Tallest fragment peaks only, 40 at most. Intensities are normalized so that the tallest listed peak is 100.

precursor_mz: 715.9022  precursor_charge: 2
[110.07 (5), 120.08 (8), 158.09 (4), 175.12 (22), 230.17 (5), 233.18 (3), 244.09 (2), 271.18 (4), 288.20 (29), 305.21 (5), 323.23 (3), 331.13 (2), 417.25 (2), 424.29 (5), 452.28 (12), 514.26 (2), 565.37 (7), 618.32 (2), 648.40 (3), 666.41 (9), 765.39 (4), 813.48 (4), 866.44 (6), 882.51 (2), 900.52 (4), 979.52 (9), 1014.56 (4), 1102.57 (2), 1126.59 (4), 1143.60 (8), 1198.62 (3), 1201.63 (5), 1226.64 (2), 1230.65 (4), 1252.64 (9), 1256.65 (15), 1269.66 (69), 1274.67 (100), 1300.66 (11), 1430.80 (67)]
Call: [TMTpro]-FLTFSNEIR
Confidence: near certain
Modified residues: a TMTpro tag on the N-terminus
Chemical formula: C60[13C]7H104N14[15N]2O18
Precursor mass error: +0.6 ppm
Explained intensity: 48%
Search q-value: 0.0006
Order taken from the database: none
Fragment assignments:
175.12 → y1
288.20 → y2
417.25 → y3
618.32 → y5
765.39 → y6
866.44 → y7
979.52 → y8
452.28 → b1
565.37 → b2
666.41 → b3
813.48 → b4
900.52 → b5
1014.56 → b6
1143.60 → b7
158.09 → y1-NH3
271.18 → y2-NH3
514.26 → y4-NH3
648.40 → b3-H2O
882.51 → b5-H2O
424.29 → a1
1430.80 → p
331.13 → SNE internal
120.08 → imm F
305.21 → cleaved tag

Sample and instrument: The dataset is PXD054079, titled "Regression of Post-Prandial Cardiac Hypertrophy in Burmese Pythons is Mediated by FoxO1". The biological material was derived from Python bivittatus. The study asks how post-prandial cardiac hypertrophy in Burmese pythons regresses during fasting after a meal. Python ventricular tissue from several feeding timepoints (2 pythons per timepoint, 2 preparations per ventricle) was profiled by TMT-based proteomics alongside transcriptomics, and FoxO1 function was tested in cultured cardiomyocytes treated with post-fed python plasma. Conditions of this sample: material: heart ventricle tissue; mixed: pooled feeding timepoints (TMT multiplex). Proteolytic enzyme: trypsin. What were the spectra measured on? Q Exactive HF-X. The peak lists were processed by MaxQuant, which moves fragments of known charge to their 1+ m/z.